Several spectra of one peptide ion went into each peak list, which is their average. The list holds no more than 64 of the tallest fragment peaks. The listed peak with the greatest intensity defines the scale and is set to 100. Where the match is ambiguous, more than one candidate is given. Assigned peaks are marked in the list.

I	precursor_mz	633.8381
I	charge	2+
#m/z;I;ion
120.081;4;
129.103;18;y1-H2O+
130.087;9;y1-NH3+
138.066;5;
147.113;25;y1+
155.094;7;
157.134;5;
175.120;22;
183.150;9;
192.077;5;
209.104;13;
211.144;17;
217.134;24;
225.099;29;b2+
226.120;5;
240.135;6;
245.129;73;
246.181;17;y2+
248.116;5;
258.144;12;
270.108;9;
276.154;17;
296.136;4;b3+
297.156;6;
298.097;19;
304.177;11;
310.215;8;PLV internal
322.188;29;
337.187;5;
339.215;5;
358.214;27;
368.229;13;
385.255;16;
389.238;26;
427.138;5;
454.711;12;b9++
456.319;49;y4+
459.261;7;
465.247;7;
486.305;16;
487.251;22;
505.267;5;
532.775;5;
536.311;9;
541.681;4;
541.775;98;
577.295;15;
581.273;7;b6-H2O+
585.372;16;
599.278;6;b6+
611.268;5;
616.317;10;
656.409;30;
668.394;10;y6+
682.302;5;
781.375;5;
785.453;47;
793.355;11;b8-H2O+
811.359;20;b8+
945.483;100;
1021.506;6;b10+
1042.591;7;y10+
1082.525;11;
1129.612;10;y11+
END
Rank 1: HSATTTPDPLVK
Match confidence: very strong
Mods: none
Theoretical neutral mass: 1265.6616 Da
Cleavages seen: 8 of 11

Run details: The sample was sourced from Escherichia coli. The fragments were produced by HCD.